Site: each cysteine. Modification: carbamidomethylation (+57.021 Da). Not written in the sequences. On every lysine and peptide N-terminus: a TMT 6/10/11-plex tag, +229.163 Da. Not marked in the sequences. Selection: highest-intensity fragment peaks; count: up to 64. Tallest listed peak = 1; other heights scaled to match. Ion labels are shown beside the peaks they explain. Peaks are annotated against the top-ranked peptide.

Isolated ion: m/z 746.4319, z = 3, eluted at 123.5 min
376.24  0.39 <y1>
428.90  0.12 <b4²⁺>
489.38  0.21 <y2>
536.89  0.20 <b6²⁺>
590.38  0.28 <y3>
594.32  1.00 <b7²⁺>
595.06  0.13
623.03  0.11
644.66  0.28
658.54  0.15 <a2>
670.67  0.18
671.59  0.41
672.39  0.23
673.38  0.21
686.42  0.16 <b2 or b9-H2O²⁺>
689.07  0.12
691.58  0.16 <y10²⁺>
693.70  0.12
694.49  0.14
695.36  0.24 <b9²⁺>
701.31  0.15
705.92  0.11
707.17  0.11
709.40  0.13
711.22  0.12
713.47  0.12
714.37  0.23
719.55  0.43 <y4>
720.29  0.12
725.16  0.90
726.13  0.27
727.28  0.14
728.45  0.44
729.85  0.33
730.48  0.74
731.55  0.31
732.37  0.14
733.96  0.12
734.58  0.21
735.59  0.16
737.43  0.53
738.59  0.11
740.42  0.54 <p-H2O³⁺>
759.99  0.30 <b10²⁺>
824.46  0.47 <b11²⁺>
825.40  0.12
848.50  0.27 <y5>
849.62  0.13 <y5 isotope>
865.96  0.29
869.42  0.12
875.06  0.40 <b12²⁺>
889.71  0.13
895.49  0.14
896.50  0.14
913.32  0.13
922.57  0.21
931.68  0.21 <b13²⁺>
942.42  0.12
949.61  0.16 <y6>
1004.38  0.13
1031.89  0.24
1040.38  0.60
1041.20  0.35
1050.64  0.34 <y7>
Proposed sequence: VKGLSEDTTEETLK
Confidence: firm
Chemical formula: C89[13C]12H172N19[15N]3O33
Precursor error: -1.4 ppm
Explained intensity: 38%
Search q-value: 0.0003
Observed mass: 2236.274 Da

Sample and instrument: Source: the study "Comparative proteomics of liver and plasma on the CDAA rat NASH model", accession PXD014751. Sample: Rattus norvegicus. Sample conditions: strain: Han Wistar (RjHan:WI); time: 12 weeks on diet; diet: CDAA and CSAA animals mixed in one TMT plex. For digestion, trypsin was used. Data were collected with CID fragmentation on Orbitrap Fusion Lumos. Low-resolution MS/MS; allow 0.5 m/z on fragment masses.